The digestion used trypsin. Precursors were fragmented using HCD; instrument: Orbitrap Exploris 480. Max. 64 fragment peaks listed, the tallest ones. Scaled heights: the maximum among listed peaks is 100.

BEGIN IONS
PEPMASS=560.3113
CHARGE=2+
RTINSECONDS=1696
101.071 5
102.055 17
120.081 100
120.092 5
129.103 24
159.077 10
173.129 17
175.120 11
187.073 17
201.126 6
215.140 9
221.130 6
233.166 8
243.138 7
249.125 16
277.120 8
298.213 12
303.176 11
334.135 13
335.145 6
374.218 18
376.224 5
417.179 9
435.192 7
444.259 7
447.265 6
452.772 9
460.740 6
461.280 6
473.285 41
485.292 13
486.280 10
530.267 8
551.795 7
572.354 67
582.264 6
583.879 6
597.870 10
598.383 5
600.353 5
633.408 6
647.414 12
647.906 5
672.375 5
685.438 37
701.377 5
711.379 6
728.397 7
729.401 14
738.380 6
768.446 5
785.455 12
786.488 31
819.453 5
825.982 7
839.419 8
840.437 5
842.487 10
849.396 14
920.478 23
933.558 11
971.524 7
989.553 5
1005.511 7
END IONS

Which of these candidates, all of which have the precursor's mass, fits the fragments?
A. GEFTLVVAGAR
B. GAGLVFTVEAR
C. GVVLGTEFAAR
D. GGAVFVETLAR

(A)

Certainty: 0.90
Assignments: 175.120 y1, 303.176 y3, 374.218 y4, 473.285 y5, 572.354 y6, 685.438 y7, 786.488 y8, 933.558 y9, 187.073 b2, 435.192 b4, 417.179 b4-H2O, 530.267 b5-H2O, 728.397 b7-H2O, 159.077 a2, 551.795 prec-NH3^2, 215.140 internal TL, 221.130 internal FT-CO, 249.125 internal FT, 277.120 internal EF, 461.280 internal FTLV, 102.055 immonium E, 120.081 immonium F